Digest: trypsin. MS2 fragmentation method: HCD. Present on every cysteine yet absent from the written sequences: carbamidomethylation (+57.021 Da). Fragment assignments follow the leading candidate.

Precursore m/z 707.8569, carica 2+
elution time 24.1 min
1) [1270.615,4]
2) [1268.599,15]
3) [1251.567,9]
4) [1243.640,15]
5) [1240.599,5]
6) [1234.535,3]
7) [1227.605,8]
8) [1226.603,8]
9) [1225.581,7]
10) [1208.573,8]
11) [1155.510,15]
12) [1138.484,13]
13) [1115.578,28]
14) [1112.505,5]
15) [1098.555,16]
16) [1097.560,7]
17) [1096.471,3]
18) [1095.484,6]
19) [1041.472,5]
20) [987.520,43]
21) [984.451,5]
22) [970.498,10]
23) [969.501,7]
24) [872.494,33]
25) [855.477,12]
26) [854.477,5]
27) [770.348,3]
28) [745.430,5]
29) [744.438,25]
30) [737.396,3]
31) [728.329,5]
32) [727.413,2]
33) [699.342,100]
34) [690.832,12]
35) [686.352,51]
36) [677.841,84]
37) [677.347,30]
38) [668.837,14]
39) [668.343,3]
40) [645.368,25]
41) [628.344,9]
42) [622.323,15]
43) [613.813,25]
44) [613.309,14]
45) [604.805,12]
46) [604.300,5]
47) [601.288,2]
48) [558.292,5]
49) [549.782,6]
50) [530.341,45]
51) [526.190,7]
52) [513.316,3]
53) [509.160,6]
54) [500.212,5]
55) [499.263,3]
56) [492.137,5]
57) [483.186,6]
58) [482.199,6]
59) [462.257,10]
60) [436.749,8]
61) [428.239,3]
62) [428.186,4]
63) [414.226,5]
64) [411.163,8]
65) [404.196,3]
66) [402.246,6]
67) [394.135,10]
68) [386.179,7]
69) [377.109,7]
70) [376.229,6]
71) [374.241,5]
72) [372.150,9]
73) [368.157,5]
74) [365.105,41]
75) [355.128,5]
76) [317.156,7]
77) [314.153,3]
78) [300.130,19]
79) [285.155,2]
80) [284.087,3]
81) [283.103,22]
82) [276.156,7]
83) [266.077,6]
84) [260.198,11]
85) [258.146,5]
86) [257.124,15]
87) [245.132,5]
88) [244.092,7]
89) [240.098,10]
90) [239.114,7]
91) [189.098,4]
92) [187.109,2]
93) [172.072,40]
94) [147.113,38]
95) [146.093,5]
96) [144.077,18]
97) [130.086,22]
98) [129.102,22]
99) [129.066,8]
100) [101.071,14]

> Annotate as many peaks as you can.
147.113 is y(1) +K, 260.198 is y(2) +I, 374.241 is y(3) +N, 530.341 is y(4) +R, 645.368 is y(5) +D, 744.438 is y(6) +V, 872.494 is y(7) +Q, 436.749 is y(7)^2, 987.520 is y(8) +D, 1115.578 is y(9) +Q, 558.292 is y(9)^2, 1243.640 is y(10) +Q, 622.323 is y(10)^2, 172.072 is b(1) +[+43.0058]-Q, 300.130 is b(2) +Q, 428.186 is b(3) +Q, 770.348 is b(6) +DQV, 1041.472 is b(8) +DR, 1155.510 is b(9) +N, 1268.599 is b(10) +I, 129.102 is y(1)-H2O, 130.086 is y(1)-NH3, 513.316 is y(4)-NH3, 628.344 is y(5)-NH3, 727.413 is y(6)-NH3, 854.477 is y(7)-H2O, 855.477 is y(7)-NH3, 428.239 is y(7)-NH3^2, 969.501 is y(8)-H2O, 970.498 is y(8)-NH3, 1097.560 is y(9)-H2O, 1098.555 is y(9)-NH3, 549.782 is y(9)-NH3^2, 1226.603 is y(10)-NH3, 613.813 is y(10)-NH3^2, 283.103 is b(2)-NH3, 411.163 is b(3)-NH3, 526.190 is b(4)-NH3, 1138.484 is b(9)-NH3, 1251.567 is b(10)-NH3, 144.077 is a(1), 1240.599 is a(10), 699.342 is precursor-NH3^2, 244.092 is internal QD, 257.124 is internal QQ, 372.150 is internal QQD, 386.179 is internal DRN, 499.263 is internal QVDR, 500.212 is internal QQDQ, 101.071 is imm(Q), 1227.605 is y(10)-NH3 M+1

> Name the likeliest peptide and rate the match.
[+43.0058]-QQQDQVDRNIK
Reliability: 0.99
Runners-up: none in contention

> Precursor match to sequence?
Against the calculated m/z of 707.8553, the error is +2.3 ppm.

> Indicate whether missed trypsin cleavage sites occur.
missed=1; after R8.

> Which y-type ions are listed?
y1, y2, y3, y4, y5, y6, y7, y8, y9 and y10.

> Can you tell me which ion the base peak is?
For m/z 699.342, the assignment is precursor-NH3^2: the whole peptide after loss of ammonia.